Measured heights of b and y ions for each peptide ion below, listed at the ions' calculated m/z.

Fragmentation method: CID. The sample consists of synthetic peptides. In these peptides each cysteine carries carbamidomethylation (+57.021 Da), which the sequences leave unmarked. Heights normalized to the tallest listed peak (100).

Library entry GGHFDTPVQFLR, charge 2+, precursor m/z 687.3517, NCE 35
252.109 [9] "b3"
288.203 [6] "y2"
308.130 [1] "b6^2+"
380.229 [1] "y6^2+"
399.178 [12] "b4"
406.190 [1] "b8^2+"
430.753 [1] "y7^2+"
435.271 [4] "y3"
470.220 [2] "b9^2+"
488.267 [6] "y8^2+"
514.204 [18] "b5"
543.754 [2] "b10^2+"
561.801 [3] "y9^2+"
563.330 [8] "y4"
600.296 [9] "b11^2+"
615.252 [25] "b6"
630.330 [100] "y10^2+"
658.841 [14] "y11^2+"
662.398 [6] "y5"
712.305 [1] "b7"
759.451 [40] "y6"
811.373 [5] "b8"
860.499 [35] "y7"
975.526 [45] "y8"
1086.500 [7] "b10"
1122.594 [35] "y9"
1199.584 [5] "b11"
1259.653 [3] "y10"

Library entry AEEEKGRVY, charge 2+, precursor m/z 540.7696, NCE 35
182.081 [12] "y1"
201.087 [29] "b2"
281.150 [3] "y2"
330.130 [10] "b3"
400.698 [43] "b7^2+"
437.251 [30] "y3"
450.233 [64] "b8^2+"
459.172 [45] "b4"
494.272 [100] "y4"
505.251 [52] "y8^2+"
622.367 [85] "y5"
644.289 [28] "b6"
751.410 [55] "y6"
800.390 [9] "b7"
880.452 [28] "y7"
899.458 [3] "b8"

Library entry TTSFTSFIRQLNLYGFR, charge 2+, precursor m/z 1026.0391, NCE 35
322.187 [3] "y2"
379.209 [9] "y3"
437.203 [4] "b4"
521.272 [4] "b9^2+"
538.251 [17] "b5"
542.272 [20] "y4"
585.301 [6] "b10^2+"
625.283 [7] "b6"
640.367 [8] "y10^2+"
655.356 [21] "y5"
698.865 [2] "b12^2+"
713.901 [14] "y11^2+"
755.407 [26] "b13^2+"
757.417 [19] "y12^2+"
769.399 [28] "y6"
772.351 [14] "b7"
807.941 [23] "y13^2+"
865.449 [10] "b15^2+"
881.475 [100] "y14^2+"
882.483 [96] "y7"
885.435 [8] "b8"
924.991 [15] "y15^2+"
938.983 [13] "b16^2+"
975.515 [27] "y16^2+"
1010.542 [69] "y8"
1041.536 [21] "b9"
1166.643 [7] "y9"
1169.595 [14] "b10"
1279.727 [8] "y10"
1282.679 [19] "b11"
1396.722 [19] "b12"
1426.795 [3] "y11"
1509.806 [18] "b13"
1513.827 [4] "y12"
1614.875 [1] "y13"
1672.869 [21] "b14"
1729.891 [10] "b15"
1848.976 [9] "y15"
1876.959 [20] "b16"

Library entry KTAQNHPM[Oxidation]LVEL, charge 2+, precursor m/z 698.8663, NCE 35
230.150 [1] "b2"
261.145 [2] "y2"
301.187 [1] "b3"
360.213 [2] "y3"
389.204 [1] "b7^2+"
429.246 [2] "b4"
462.721 [8] "b8^2+"
473.297 [2] "y4"
519.263 [28] "b9^2+"
543.289 [3] "b5"
548.776 [1] "y9^2+"
568.798 [84] "b10^2+"
584.295 [1] "y10^2+"
633.319 [100] "b11^2+"
634.819 [4] "y11^2+"
680.347 [47] "b6"
717.385 [24] "y6"
777.400 [1] "b7"
854.444 [3] "y7"
924.436 [7] "b8"
968.487 [3] "y8"
1037.520 [7] "b9"
1096.546 [1] "y9"
1136.588 [11] "b10"
1167.583 [4] "y10"
1265.631 [1] "b11"
1268.630 [7] "y11"

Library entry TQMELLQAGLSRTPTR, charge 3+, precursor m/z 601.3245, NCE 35
175.119 [1] "y1"
187.113 [1] "y3^2+"
230.114 [7] "b2"
315.688 [1] "y5^2+"
359.204 [1] "y6^2+"
361.154 [2] "b3"
373.219 [1] "y3"
415.746 [1] "y7^2+"
444.257 [2] "y8^2+"
474.267 [1] "y4"
479.775 [3] "y9^2+"
490.197 [1] "b4"
543.804 [6] "y10^2+"
656.888 [5] "y12^2+"
664.853 [1] "b12^2+"
715.377 [1] "b13^2+"
716.365 [1] "b6"
717.400 [1] "y6"
721.410 [19] "y13^2+"
763.903 [1] "b14^2+"
786.930 [100] "y14^2+"
830.484 [1] "y7"
844.423 [1] "b7"
850.959 [1] "y15^2+"
915.460 [1] "b8"
958.543 [1] "y9"
972.482 [1] "b9"
1085.566 [1] "b10"
1086.601 [1] "y10"
1172.598 [1] "b11"
1312.770 [1] "y12"
1328.699 [1] "b12"

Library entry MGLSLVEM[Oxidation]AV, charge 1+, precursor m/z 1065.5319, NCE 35
336.159 [3] "y3"
389.185 [1] "b4"
465.201 [11] "y4"
502.269 [4] "b5"
564.270 [13] "y5"
601.338 [22] "b6"
677.354 [12] "y6"
730.380 [17] "b7"
764.386 [11] "y7"
877.416 [39] "b8"
877.470 [39] "y8"
934.491 [6] "y9"
948.453 [100] "b9"

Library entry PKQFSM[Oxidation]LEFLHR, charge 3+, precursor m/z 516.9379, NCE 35
175.119 [13] "y1"
213.135 [73] "y3^2+"
226.155 [30] "b2"
251.145 [1] "b4^2+"
286.669 [13] "y4^2+"
312.178 [25] "y2"
351.190 [6] "y5^2+"
354.214 [15] "b3"
368.178 [3] "b6^2+"
407.732 [10] "y6^2+"
424.720 [45] "b7^2+"
425.262 [45] "y3"
481.250 [16] "y7^2+"
489.242 [45] "b8^2+"
501.282 [16] "b4"
524.766 [4] "y8^2+"
562.776 [9] "b9^2+"
572.330 [100] "y4"
588.314 [7] "b5"
598.300 [33] "y9^2+"
619.318 [3] "b10^2+"
662.329 [75] "y10^2+"
687.847 [13] "b11^2+"
701.373 [36] "y5"
726.377 [40] "y11^2+"
735.349 [8] "b6"
814.457 [12] "y6"
848.433 [5] "b7"
961.492 [1] "y7"
977.476 [4] "b8"
1048.524 [2] "y8"
1124.544 [3] "b9"
1195.593 [1] "y9"
1237.629 [1] "b10"

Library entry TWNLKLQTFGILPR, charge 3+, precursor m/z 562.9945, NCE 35
175.119 [1] "y1"
249.674 [1] "y4^2+"
272.172 [3] "y2"
278.184 [1] "y5^2+"
288.134 [19] "b2"
322.182 [1] "b5^2+"
351.719 [4] "y6^2+"
385.256 [10] "y3"
402.177 [4] "b3"
402.242 [4] "y7^2+"
442.753 [3] "b7^2+"
466.272 [1] "y8^2+"
493.277 [2] "b8^2+"
498.340 [6] "y4"
515.261 [3] "b4"
522.814 [1] "y9^2+"
555.361 [27] "y5"
586.861 [6] "y10^2+"
595.322 [3] "b10^2+"
643.356 [16] "b5"
643.403 [16] "y11^2+"
651.864 [4] "b11^2+"
700.425 [100] "y12^2+"
702.430 [7] "y6"
708.406 [2] "b12^2+"
756.440 [1] "b6"
793.464 [1] "y13^2+"
803.477 [4] "y7"
884.499 [3] "b7"
931.536 [1] "y8"
985.547 [3] "b8"
1044.620 [1] "y9"
1132.615 [1] "b9"
1172.715 [1] "y10"
1189.636 [1] "b10"

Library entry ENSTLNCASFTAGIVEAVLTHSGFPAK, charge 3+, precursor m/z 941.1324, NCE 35
303.666 [1] "y6^2+"
315.203 [3] "y3"
331.125 [1] "b3"
372.195 [1] "y7^2+"
422.719 [1] "y8^2+"
432.173 [1] "b4"
462.271 [2] "y4"
479.261 [1] "y9^2+"
519.293 [2] "y5"
545.257 [4] "b5"
564.314 [1] "y11^2+"
606.325 [2] "y6"
659.299 [3] "b6"
678.370 [1] "y13^2+"
734.912 [1] "y14^2+"
743.383 [5] "y7"
763.422 [5] "y15^2+"
798.941 [5] "y16^2+"
819.330 [3] "b7"
844.431 [3] "y8"
890.367 [7] "b8"
922.999 [100] "y18^2+"
957.515 [5] "y9"
977.399 [1] "b9"
1056.584 [2] "y10"
1108.536 [4] "b21^2+"
1124.468 [4] "b10"
1127.621 [4] "y11"
1152.052 [3] "b22^2+"
1180.563 [3] "b23^2+"
1225.515 [4] "b11"
1246.136 [8] "y24^2+"
1254.097 [5] "b24^2+"
1289.652 [32] "y25^2+"
1296.552 [3] "b12"
1302.624 [1] "b25^2+"
1338.142 [1] "b26^2+"
1353.574 [2] "b13"
1355.732 [2] "y13"
1468.816 [1] "y14"
1525.837 [1] "y15"
1565.726 [1] "b15"
1596.874 [1] "y16"
1694.769 [1] "b16"
1697.922 [1] "y17"
1864.875 [1] "b18"
1977.959 [1] "b19"